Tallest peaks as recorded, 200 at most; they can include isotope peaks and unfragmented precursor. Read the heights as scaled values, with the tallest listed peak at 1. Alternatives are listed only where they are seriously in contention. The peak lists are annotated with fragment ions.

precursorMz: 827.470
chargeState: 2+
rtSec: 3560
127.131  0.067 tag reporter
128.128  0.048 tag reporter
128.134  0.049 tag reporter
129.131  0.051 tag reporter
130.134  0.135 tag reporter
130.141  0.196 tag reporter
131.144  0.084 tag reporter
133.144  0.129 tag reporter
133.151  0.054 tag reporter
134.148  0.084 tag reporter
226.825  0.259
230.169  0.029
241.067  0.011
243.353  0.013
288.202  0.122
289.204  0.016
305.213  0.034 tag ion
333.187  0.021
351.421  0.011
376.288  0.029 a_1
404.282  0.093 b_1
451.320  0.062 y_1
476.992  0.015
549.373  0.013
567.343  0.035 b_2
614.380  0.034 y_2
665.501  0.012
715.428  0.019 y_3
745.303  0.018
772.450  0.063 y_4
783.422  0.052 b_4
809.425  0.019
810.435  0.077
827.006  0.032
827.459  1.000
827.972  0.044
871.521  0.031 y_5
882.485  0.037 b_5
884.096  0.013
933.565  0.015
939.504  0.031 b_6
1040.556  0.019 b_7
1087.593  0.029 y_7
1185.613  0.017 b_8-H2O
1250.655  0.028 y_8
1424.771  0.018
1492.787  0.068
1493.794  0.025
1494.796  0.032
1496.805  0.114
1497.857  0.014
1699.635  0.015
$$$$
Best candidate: (+304.21)-VYSEVGTYK(+304.21)
ID confidence: 99%
Molecular formula: C64[13C]14H122N12[15N]4O22
Calculated mass: 1652.9271 Da
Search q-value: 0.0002
Protein match: tRNA-2-methylthio-N(6)-dimethylallyladenosine synthase (miaB, Q6MLC6)
Precursor neutral mass: 1652.925 Da
Stretches of unproven order: S3-E4

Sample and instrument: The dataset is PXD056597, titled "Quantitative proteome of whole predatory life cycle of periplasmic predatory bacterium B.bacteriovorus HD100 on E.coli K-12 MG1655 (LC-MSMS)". The specimen is from Bdellovibrio bacteriovorus HD100. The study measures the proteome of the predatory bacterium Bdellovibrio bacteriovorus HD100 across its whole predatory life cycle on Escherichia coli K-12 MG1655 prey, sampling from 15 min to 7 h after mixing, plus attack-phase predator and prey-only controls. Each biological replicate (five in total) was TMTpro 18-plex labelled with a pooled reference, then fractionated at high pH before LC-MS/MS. Digestion protease: trypsin. The data come from Orbitrap Fusion Lumos.